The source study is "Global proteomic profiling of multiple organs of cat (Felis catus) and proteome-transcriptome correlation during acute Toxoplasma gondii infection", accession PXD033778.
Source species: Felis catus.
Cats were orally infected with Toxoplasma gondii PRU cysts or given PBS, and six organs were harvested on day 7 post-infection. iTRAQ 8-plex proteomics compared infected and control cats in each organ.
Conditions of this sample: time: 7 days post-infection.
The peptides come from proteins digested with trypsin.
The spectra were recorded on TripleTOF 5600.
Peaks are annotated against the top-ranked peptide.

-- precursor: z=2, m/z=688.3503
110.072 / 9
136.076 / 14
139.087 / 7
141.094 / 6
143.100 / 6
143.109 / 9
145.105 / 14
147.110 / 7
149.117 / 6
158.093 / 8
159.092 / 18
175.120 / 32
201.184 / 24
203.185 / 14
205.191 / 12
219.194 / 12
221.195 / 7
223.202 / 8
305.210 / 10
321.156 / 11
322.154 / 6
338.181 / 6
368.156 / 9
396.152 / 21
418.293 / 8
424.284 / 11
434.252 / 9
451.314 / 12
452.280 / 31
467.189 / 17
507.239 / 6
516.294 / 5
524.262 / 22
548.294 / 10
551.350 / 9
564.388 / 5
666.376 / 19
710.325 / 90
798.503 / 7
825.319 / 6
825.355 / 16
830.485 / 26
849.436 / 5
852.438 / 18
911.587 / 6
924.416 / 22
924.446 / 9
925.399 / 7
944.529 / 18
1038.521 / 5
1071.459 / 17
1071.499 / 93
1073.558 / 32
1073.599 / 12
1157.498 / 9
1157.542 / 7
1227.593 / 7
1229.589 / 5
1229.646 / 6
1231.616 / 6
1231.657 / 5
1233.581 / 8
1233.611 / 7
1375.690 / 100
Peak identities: y1+ +R 175.120 | y2+ +Y 338.181 | y3+ +W 524.262 | y5+ +GE 710.325 | y6+ +D 825.355 | y7+ +V 924.416 | b1+ +[iTRAQ8plex]-F 452.280 | b2+ +V 551.350 | b3+ +D 666.376 | b5+ +GE 852.438 | b6+ +W 1038.521 | y1-NH3+ 158.093 | y2-NH3+ 321.156 | y3-NH3+ 507.239 | a1+ 424.284 | precursor+ 1375.690 | Imm-Y 136.076 | Imm-W 159.092 | intact tag 305.210
Top hit: [iTRAQ8plex]-FVDGEWYR
Confidence: 99%
Molecular formula: C58[13C]7H90N15[15N]O17
Error: -1.1 ppm
Intensity explained: 45%
Protein's organism: Felis catus
Neutral mass: 1374.686 Da
Stretches of unproven order: G4-E5